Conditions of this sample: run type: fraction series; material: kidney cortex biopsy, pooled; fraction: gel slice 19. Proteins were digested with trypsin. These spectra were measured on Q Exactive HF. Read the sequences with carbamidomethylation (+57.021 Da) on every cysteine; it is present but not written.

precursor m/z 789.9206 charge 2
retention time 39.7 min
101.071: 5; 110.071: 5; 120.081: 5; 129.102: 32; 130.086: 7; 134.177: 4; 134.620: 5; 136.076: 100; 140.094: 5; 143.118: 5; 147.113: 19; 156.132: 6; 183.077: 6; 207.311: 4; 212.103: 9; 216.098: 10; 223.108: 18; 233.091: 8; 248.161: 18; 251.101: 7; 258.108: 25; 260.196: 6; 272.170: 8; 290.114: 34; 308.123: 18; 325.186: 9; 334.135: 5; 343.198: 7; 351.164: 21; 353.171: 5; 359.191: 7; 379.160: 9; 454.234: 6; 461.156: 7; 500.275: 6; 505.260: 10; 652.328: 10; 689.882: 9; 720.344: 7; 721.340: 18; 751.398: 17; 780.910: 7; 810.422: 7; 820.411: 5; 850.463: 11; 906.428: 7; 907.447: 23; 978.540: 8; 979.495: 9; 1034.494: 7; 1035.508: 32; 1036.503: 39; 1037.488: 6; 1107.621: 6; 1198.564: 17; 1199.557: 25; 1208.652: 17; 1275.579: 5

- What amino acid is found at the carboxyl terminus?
  Lysine [K].

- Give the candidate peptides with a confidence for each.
  EAGITEKVVFEQTK (prob. 99%)

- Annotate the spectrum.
  147.113 = y1 | 248.161 = y2 | 505.260 = y4 | 652.328 = y5 | 751.398 = y6 | 850.463 = y7 | 1208.652 = y10 | 689.882 = y12++ | 258.108 = b3 | 129.102 = y1-H2O | 130.086 = y1-NH3 | 359.191 = y3-NH3 | 183.077 = b2-H2O | 454.234 = b5-H2O | 780.910 = parent-H2O++ | 343.198 = int(AGIT) | 101.071 = immonium Q | 120.081 = immonium F
Another precursor seems to contribute: YSGAYGASVSDEELK/2 at m/z 788.36, with 251.101 = b2 | 260.196 = y2 | 308.123 = b3 | 379.160 = b4 | 720.344 = y6 | 1034.494 = y10